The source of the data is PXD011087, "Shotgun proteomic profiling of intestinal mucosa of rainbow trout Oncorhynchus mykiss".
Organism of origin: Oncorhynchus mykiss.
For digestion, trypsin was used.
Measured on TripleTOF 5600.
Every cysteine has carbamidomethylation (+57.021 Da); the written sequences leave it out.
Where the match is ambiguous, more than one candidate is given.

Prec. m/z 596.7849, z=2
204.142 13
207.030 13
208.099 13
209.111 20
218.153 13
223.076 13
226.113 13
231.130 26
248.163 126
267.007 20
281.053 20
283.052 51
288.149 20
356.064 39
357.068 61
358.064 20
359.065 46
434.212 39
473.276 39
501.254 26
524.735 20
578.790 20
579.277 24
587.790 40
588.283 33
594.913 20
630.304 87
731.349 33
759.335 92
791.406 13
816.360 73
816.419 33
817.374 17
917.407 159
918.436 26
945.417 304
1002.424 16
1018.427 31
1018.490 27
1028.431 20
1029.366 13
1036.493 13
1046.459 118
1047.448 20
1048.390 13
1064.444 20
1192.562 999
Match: RMNVEEGETK
Assignment confidence: high
Other contenders: nothing close
Calculated monoisotopic mass: 1191.5554 Da
Intensity explained: 68%
Order not fixed by the main ion series: R1-M2, N3-V4
Marked peaks: 1192.562 [p], 945.417 [b8], 248.163 [y2], 1046.459 [b9], 759.335 [b6], 630.304 [b5], 816.360 [b7], 587.790 [p-H2O++], 588.283 [p-NH3++], 731.349 [a6], 231.130 [y2-NH3], 501.254 [b4], 1028.431 [b9-H2O], 288.149 [b2]